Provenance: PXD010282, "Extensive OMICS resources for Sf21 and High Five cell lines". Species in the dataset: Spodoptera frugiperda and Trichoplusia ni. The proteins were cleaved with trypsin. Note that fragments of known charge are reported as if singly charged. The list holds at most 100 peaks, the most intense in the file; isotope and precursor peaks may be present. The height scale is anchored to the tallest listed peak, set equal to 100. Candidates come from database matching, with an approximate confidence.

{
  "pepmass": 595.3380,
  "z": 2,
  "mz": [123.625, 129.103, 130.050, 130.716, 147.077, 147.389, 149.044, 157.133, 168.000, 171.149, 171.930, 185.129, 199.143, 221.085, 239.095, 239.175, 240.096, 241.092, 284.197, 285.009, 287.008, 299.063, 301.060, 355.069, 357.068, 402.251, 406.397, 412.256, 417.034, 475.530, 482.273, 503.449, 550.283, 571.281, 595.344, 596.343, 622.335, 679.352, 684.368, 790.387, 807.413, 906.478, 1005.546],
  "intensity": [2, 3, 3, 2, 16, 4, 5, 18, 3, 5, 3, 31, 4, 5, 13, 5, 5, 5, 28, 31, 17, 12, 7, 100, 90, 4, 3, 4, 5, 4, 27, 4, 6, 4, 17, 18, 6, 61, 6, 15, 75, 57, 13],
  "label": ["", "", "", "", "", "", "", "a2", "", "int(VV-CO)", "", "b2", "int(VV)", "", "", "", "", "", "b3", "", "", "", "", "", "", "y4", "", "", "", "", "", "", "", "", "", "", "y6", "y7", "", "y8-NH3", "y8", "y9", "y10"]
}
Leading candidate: ALVVQGGYVAGR, 99%
Chemical formula: C53H88N16O15
Bonds covered: 6 of 11
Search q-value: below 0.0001
Neutral mass: 1188.661 Da
Residues whose order the peaks leave open: A1-L2, G7-Y8, V9-R12